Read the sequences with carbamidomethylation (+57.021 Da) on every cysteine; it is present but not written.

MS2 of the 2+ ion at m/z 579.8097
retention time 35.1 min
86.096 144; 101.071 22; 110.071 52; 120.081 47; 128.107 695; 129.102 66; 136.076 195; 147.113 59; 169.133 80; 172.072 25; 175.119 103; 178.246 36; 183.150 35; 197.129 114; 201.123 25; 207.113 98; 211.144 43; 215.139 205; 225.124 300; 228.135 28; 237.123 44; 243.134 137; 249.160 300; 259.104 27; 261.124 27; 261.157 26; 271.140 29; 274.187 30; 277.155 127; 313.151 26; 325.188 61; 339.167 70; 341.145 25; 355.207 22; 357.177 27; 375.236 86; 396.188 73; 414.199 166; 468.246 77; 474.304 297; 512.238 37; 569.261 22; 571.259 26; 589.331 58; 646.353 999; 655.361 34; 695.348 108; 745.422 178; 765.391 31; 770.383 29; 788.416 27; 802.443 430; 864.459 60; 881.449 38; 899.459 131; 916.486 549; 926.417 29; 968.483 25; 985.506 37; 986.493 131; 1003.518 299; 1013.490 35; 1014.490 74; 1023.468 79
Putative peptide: (+42.01)-LSNGVGDVTVR (fair)
Measured neutral mass: 1157.605 Da
Identified fragments:
175.119 → y_1
274.187 → y_2
375.236 → y_3
474.304 → y_4
589.331 → y_5
646.353 → y_6
745.422 → y_7
802.443 → y_8
916.486 → y_9
1003.518 → y_10
243.134 → b_2
357.177 → b_3
414.199 → b_4
899.459 → y_9-NH3
985.506 → y_10-H2O
986.493 → y_10-NH3
225.124 → b_2-H2O
339.167 → b_3-H2O
396.188 → b_4-H2O
128.107 → a_1
215.139 → a_2
172.072 → internal-NG
201.123 → internal-VT
259.104 → internal-SNG
271.140 → internal-NGV
86.096 → immonium L/I

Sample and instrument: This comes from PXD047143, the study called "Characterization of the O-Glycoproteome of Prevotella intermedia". This one is from Prevotella intermedia ATCC 25611 = DSM 20706. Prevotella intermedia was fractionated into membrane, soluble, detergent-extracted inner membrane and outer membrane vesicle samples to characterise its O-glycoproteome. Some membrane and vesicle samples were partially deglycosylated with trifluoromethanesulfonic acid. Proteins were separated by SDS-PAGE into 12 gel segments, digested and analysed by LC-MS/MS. Conditions of this sample: strain: ATCC 25611. Digestion: trypsin. Spectra were acquired on Orbitrap Fusion Lumos.